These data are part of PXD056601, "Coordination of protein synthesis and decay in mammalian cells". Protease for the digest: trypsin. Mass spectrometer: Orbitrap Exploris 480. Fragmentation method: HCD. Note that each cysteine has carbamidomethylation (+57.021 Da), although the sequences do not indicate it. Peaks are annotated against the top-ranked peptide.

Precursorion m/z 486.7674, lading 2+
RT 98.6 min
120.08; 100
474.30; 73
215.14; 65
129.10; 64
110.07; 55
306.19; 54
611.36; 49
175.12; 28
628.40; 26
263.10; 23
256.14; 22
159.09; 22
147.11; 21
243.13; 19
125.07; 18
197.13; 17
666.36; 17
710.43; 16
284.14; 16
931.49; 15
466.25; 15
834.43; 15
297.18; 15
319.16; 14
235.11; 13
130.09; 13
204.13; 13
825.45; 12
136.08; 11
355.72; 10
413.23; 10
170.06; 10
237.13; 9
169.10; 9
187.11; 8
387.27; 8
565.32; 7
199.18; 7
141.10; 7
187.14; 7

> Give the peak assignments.
110.07  imm. H
120.08  imm. F
169.10  int(SV-H2O)
175.12  y1
187.11  int(SV)
235.11  a2
237.13  int(VH)
263.10  b2
297.18  y5-H2O++
306.19  y5++
355.72  y6++
387.27  y3
413.23  y7++
474.30  y4
611.36  y5
710.43  y6
825.45  y7

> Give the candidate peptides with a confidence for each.
FDVHSVLR
ID confidence: 0.99

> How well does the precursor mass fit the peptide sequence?
The deviation from the calculated m/z of 486.7667 is +1.4 ppm.